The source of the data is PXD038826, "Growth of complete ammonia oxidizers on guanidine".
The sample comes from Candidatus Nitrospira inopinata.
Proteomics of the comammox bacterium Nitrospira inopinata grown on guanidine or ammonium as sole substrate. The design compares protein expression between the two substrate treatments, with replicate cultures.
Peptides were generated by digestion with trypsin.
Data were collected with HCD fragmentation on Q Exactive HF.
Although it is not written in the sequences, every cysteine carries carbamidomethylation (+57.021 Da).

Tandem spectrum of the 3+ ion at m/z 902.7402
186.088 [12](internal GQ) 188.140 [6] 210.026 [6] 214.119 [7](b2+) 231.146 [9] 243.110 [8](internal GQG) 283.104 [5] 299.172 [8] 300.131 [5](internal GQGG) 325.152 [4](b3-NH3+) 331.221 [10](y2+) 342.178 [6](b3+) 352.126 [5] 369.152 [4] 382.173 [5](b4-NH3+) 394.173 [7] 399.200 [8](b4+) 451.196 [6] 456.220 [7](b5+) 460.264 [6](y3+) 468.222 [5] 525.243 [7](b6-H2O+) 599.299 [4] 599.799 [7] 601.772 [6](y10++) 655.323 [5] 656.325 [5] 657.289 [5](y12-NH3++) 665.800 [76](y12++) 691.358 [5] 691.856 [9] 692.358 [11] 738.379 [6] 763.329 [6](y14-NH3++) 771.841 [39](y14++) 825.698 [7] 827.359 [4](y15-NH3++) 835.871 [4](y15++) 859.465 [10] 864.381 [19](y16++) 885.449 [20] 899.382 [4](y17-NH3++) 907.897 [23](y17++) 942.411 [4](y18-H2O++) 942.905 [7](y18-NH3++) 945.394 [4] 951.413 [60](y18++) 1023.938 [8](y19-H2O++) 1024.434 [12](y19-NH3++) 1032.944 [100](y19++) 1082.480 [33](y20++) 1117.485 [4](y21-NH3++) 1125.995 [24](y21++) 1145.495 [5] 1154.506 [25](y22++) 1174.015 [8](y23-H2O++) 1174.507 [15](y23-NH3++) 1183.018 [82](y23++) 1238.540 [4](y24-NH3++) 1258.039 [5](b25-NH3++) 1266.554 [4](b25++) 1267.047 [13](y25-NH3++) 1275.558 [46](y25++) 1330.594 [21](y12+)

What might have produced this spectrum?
{"[Carbamyl]-IGQGGSVYSSGQPDGAGTCHGTEERR": 0.85}

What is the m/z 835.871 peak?
The annotation at m/z 835.871 is y15++, which stands for the last 15 residues (QPDGAGTCHGTEERR), charge 2+.

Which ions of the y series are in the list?
y2, y3, y10, y12, y14, y15, y16, y17, y18, y19, y20, y21, y22, y23 and y25.

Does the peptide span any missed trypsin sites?
The peptide has 1, after R25.